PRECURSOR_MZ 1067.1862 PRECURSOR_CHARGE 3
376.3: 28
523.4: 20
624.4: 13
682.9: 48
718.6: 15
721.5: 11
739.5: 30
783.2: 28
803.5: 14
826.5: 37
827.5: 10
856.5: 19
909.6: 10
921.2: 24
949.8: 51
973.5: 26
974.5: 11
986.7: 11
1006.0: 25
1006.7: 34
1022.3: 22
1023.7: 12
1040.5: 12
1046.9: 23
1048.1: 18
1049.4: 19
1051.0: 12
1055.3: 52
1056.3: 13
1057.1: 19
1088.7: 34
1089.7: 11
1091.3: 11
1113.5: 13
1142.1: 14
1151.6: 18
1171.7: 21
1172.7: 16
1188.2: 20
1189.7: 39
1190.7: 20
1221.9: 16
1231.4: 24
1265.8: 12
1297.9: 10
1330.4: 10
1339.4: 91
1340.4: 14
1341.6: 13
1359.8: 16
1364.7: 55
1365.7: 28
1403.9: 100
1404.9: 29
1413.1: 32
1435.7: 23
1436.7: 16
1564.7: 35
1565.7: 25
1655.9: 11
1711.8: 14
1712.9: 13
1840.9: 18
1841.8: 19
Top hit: [TMT6plex]-IYNC[Carbamidomethyl]ELENVAEFEGLTDFSDTFK[TMT6plex] (very high)
Mods: a TMT 6/10/11-plex tag on the N-terminus, carbamidomethylation on C4 and a TMT 6/10/11-plex tag on K23; Chemical formula: C138[13C]8H217N29[15N]2O47S; Monoisotopic mass: 3198.5473 Da; Precursor mass error: -3.3 ppm; Explained intensity: 71%; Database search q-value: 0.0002; Organism: Homo sapiens; Observed mass: 3198.537 Da; Order not shown by the fragments: I1-E7
Peak annotations:
376.3: 28 (y1)
523.4: 20 (y2)
624.4: 13 (y3)
682.9: 48 (b9 2+)
718.6: 15 (b10 2+)
721.5: 11 (y4-H2O)
739.5: 30 (y4)
783.2: 28 (b11 2+)
803.5: 14 (unknown)
826.5: 37 (y5)
827.5: 10 (y5 M+1)
856.5: 19 (b12 2+)
909.6: 10 (b5 or y14-H2O 2+)
921.2: 24 (b13 2+)
949.8: 51 (b14 2+)
973.5: 26 (y6)
974.5: 11 (y6 M+1)
986.7: 11 (unknown)
1006.0: 25 (b15 2+)
1006.7: 34 (unknown)
1022.3: 22 (unknown)
1023.7: 12 (unknown)
1040.5: 12 (unknown)
1046.9: 23 (unknown)
1048.1: 18 (unknown)
1049.4: 19 (unknown)
1051.0: 12 (unknown)
1055.3: 52 (unknown)
1056.3: 13 (unknown)
1057.1: 19 (unknown)
1088.7: 34 (y7)
1089.7: 11 (unknown)
1091.3: 11 (unknown)
1113.5: 13 (unknown)
1142.1: 14 (unknown)
1151.6: 18 (b7)
1171.7: 21 (y8-H2O)
1172.7: 16 (y8-H2O M+1)
1188.2: 20 (unknown)
1189.7: 39 (y8)
1190.7: 20 (y8 M+1)
1221.9: 16 (unknown)
1231.4: 24 (b19 2+)
1265.8: 12 (b8)
1297.9: 10 (unknown)
1330.4: 10 (unknown)
1339.4: 91 (b21 2+)
1340.4: 14 (unknown)
1341.6: 13 (unknown)
1359.8: 16 (y10)
1364.7: 55 (b9)
1365.7: 28 (b9 M+1)
1403.9: 100 (b22-H2O 2+)
1404.9: 29 (unknown)
1413.1: 32 (b22 2+)
1435.7: 23 (b10)
1436.7: 16 (b10 M+1)
1564.7: 35 (b11)
1565.7: 25 (b11 M+1)
1655.9: 11 (unknown)
1711.8: 14 (b12)
1712.9: 13 (b12 M+1)
1840.9: 18 (b13)
1841.8: 19 (b13 M+1)

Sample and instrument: The biological source of the sample is Homo sapiens. Proteolytic enzyme: trypsin. Acquired on Orbitrap Fusion Lumos with CID. Fragment masses are of low resolution, good to about 0.5 m/z.